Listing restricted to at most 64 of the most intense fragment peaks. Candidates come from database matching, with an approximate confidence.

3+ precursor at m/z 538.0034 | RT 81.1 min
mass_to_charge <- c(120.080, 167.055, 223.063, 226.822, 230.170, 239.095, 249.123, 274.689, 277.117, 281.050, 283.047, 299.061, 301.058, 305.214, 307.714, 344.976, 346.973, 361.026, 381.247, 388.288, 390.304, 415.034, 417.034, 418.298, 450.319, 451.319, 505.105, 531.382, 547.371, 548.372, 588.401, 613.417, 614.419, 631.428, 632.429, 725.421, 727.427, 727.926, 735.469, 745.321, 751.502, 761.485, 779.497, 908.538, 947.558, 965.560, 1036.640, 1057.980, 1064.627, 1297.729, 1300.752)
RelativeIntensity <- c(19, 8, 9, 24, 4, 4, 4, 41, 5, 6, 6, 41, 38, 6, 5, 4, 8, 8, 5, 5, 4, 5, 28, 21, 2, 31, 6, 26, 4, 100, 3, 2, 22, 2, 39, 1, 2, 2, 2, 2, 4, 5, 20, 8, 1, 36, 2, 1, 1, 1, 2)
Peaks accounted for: 451.319 (y1); 548.372 (y2); 274.689 (y2++); 418.298 (b1); 531.382 (b2); 632.429 (b3); 779.497 (b4); 908.538 (b5); 965.560 (b6); 1064.627 (b7); 614.419 (b3-H2O); 761.485 (b4-H2O); 947.558 (b6-H2O); 390.304 (a1); 751.502 (a4); 1036.640 (a7); 249.123 (internal TF); 277.117 (internal FE); 120.080 (imm(F)); 305.214 (intact tag)
Assignment: (+304.21)-LITFEGVPK(+304.21)
Match probability: 0.99
Close rivals: none found
Calculated monoisotopic mass: 1610.9893 Da | Error: -0.6 ppm | Share of listed intensity explained: 63% | Backbone bonds with an ion: 8 of 8 | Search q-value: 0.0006 | Source protein: HD-GYP domain-containing protein (Bd1817, Q6MM30) | Residues: 270-278 | Organism: Bdellovibrio bacteriovorus | Neutral mass: 1610.988 Da | Order taken from the database: none

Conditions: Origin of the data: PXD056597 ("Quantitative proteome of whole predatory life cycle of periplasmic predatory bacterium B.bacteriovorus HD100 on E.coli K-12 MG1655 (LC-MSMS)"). organism=Bdellovibrio bacteriovorus HD100. Conditions of this sample: strain: HD100 and K-12 MG1655; material: cell pellet; genotype: wild type; medium: Ca/HEPES buffer. Protease for the digest: trypsin. Run on Orbitrap Fusion Lumos.